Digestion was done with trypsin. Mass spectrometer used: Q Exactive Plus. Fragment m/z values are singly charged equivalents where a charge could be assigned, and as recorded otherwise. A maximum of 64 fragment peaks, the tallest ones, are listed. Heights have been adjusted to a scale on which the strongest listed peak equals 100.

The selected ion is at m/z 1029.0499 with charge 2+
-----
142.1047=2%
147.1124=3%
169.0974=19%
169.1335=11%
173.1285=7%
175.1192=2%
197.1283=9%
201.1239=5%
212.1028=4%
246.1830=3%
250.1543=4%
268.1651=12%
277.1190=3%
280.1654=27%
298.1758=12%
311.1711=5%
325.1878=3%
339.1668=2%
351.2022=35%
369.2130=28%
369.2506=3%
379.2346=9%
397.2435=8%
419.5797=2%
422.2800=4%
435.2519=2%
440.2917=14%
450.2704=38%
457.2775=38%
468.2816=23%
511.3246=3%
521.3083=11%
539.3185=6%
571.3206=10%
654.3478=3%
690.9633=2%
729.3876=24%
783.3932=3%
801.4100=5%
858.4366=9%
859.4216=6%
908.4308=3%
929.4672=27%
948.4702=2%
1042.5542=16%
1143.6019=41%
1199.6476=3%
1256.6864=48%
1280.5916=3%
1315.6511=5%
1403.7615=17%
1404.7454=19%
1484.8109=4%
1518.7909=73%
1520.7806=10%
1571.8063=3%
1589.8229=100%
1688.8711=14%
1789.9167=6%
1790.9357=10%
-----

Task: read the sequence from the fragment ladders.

Charge 2+ and m/z 1029.0499 put the neutral mass of the precursor at 2056.085 Da.

The y series goes from the C-terminus, and its starting value is water plus a proton (19.018):
y1 147.1124: +128.0946 = K
y2 246.1830: +99.0706 = V
y4 457.2775: +211.0945 = a gap that could be N + P
y5 571.3206: +114.0431 = N
y7 729.3876: +158.0670 = a gap that could be A + S, or G + T
y8 858.4366: +129.0490 = E
y9 929.4672: +71.0306 = A
y10 1042.5542: +113.0870 = L/I
y11 1143.6019: +101.0477 = T
y12 1256.6864: +113.0845 = L/I
y13 1403.7615: +147.0751 = F
y14 1518.7909: +115.0294 = perhaps D
y15 1589.8229: +71.0320 = A
Gap between the last y ion and the whole peptide (MH+): 467.27 = residues not identified by this step

The b ladder begins at 1.007 (a proton) and is read from the N-terminus:
b2 169.0974: +168.0901 = a gap that could be A + P
b3 268.1651: +99.0677 = V
b4 369.2130: +101.0479 = T
b5 468.2816: +99.0686 = V
b6 539.3185: +71.0369 = A
b7 654.3478: +115.0293 = perhaps D
b8 801.4100: +147.0622 = F
b? 1199.6476: +398.2376 = residues not identified by this step

Combined: (168.0901 Da)VTVA(115.0293 Da)FLTLAE(158.0670 Da)N(211.0945 Da)VK. These steps give only the mass of each gap. Any L could be I.

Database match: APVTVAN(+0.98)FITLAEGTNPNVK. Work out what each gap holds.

AP weighs 168.090, for the gap of 168.0901.
N(+0.98) weighs 115.027, for the gap of 115.0293.
GT weighs 158.069, for the gap of 158.0670.
PN weighs 211.096, for the gap of 211.0945.
The whole peptide comes to 2056.084 Da, against 2056.085 measured.

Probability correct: 0.99
Fragment annotation:
| m/z | ion |
|---|---|
| 147.1124 | y1 |
| 169.0974 | b2 |
| 169.1335 | internal PV-CO |
| 173.1285 | internal VT-CO |
| 197.1283 | internal PV |
| 201.1239 | internal VT |
| 212.1028 | internal NP |
| 246.1830 | y2 |
| 250.1543 | b3-H2O |
| 268.1651 | b3 |
| 280.1654 | internal PVT-H2O |
| 298.1758 | internal PVT |
| 311.1711 | internal PNV |
| 351.2022 | b4-H2O |
| 369.2130 | b4 |
| 397.2435 | internal PVTV |
| 450.2704 | b5-H2O |
| 457.2775 | y4 |
| 468.2816 | b5 |
| 511.3246 | a6 |
| 521.3083 | b6-H2O |
| 539.3185 | b6 |
| 571.3206 | y5 |
| 654.3478 | b7 |
| 729.3876 | y7 |
| 783.3932 | b8-H2O |
| 801.4100 | b8 |
| 858.4366 | y8 |
| 929.4672 | y9 |
| 1042.5542 | y10 |
| 1143.6019 | y11 |
| 1199.6476 | b12 |
| 1256.6864 | y12 |
| 1403.7615 | y13 |
| 1518.7909 | y14 |
| 1571.8063 | y15-H2O |
| 1589.8229 | y15 |
| 1688.8711 | y16 |
| 1789.9167 | y17 |